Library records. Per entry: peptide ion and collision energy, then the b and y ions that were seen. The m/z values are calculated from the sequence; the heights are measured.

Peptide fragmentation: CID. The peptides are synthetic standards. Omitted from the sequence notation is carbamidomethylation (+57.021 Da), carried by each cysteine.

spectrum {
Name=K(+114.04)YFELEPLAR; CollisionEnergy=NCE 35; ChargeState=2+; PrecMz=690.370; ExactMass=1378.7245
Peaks
  Mz 246.16; i 2; ann y2
  Mz 349.71; i 2; ann y6(2+)
  Mz 359.24; i 2; ann y3
  Mz 406.21; i 27; ann b2
  Mz 456.29; i 82; ann y4
  Mz 553.28; i 30; ann b3
  Mz 567.80; i 3; ann b8(2+)
  Mz 585.34; i 40; ann y5
  Mz 682.32; i 8; ann b4
  Mz 698.42; i 29; ann y6
  Mz 795.40; i 21; ann b5
  Mz 827.46; i 47; ann y7
  Mz 924.45; i 40; ann b6
  Mz 974.53; i 100; ann y8
  Mz 1134.58; i 2; ann b8
  Mz 1137.59; i 8; ann y9
  Mz 1205.62; i 5; ann b9
}

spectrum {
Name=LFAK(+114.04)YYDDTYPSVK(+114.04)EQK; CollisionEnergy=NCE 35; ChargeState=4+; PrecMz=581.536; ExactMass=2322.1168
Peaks
  Mz 261.16; i 8; ann b2
  Mz 275.17; i 1; ann y2
  Mz 323.68; i 1; ann y4(2+)
  Mz 332.20; i 3; ann b3
  Mz 369.20; i 2; ann b5(2+)
  Mz 373.21; i 1; ann y5(2+)
  Mz 404.21; i 1; ann y3
  Mz 436.89; i 7; ann y10(3+)
  Mz 450.73; i 4; ann b6(2+)
  Mz 465.26; i 18; ann y7(2+)
  Mz 475.23; i 2; ann y11(3+)
  Mz 508.25; i 5; ann b7(2+)
  Mz 529.58; i 9; ann y12(3+)
  Mz 546.79; i 6; ann y8(2+)
  Mz 565.76; i 1; ann b8(2+)
  Mz 574.33; i 2; ann b4
  Mz 597.31; i 4; ann y9(2+)
  Mz 616.29; i 1; ann b9(2+)
  Mz 640.64; i 2; ann b14(3+)
  Mz 646.35; i 6; ann y4
  Mz 654.83; i 13; ann y10(2+)
  Mz 664.65; i 8; ann y14(3+)
  Mz 683.66; i 3; ann b15(3+)
  Mz 688.33; i 100; ann y15(3+)
  Mz 697.82; i 1; ann b10(2+)
  Mz 712.34; i 17; ann y11(2+)
  Mz 737.40; i 22; ann b5
  Mz 793.87; i 5; ann y12(2+)
  Mz 875.40; i 2; ann y13(2+)
  Mz 900.46; i 2; ann b6
  Mz 929.51; i 8; ann y7
}

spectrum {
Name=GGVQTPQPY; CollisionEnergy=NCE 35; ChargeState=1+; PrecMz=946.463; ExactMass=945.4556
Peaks
  Mz 279.13; i 13; ann y2
  Mz 407.19; i 1; ann y3
  Mz 443.22; i 5; ann b5
  Mz 504.25; i 100; ann y4
  Mz 540.28; i 6; ann b6
  Mz 605.29; i 21; ann y5
  Mz 668.34; i 58; ann b7
  Mz 733.35; i 11; ann y6
  Mz 765.39; i 23; ann b8
  Mz 832.42; i 3; ann y7
}

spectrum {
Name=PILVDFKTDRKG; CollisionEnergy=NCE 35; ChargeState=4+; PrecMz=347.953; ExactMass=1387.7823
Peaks
  Mz 180.62; i 8; ann y3(2+)
  Mz 211.14; i 2; ann b2
  Mz 284.50; i 100; ann y7(3+)
  Mz 288.66; i 3; ann y5(2+)
  Mz 324.23; i 2; ann b3
  Mz 393.56; i 5; ann y10(3+)
  Mz 423.30; i 1; ann b4
  Mz 426.24; i 2; ann y7(2+)
  Mz 431.25; i 2; ann y11(3+)
  Mz 483.75; i 7; ann y8(2+)
  Mz 515.28; i 2; ann b9(2+)
  Mz 533.29; i 5; ann y9(2+)
  Mz 538.32; i 13; ann b5
}